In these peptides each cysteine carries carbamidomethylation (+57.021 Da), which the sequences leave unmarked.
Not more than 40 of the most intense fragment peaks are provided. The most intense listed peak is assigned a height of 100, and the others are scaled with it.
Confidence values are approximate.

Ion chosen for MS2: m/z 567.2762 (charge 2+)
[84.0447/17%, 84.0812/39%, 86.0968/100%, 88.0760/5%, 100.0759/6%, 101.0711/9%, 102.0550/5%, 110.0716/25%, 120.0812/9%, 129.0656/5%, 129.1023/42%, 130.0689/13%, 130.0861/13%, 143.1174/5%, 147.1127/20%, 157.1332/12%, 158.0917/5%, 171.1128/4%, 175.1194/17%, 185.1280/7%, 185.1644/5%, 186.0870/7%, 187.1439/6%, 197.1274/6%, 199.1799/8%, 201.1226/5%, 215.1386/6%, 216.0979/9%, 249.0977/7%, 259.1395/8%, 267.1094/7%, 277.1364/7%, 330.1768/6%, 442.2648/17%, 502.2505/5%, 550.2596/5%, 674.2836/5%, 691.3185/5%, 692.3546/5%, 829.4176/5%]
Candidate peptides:
1. [Delta:H(2)C(2)]-MFHSYPPTK	0.75
Fragment assignments:
- 147.1127: y1
- 442.2648: y4
- 692.3546: y6
- 829.4176: y7
- 129.1023: y1-H2O
- 130.0861: y1-NH3
- 674.2836: b5-H2O
- 130.0689: a1
- 277.1364: a2
- 84.0812: imm K-NH3
- 110.0716: imm H
- 120.0812: imm F

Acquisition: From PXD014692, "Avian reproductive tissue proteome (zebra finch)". Sample organism: Taeniopygia guttata. The sample: run type: fraction series; extract: RIPA buffer protein extract, SDS-PAGE in-gel tryptic digest. Enzymatic digestion was performed using trypsin. Run on Q Exactive, fragmented with HCD.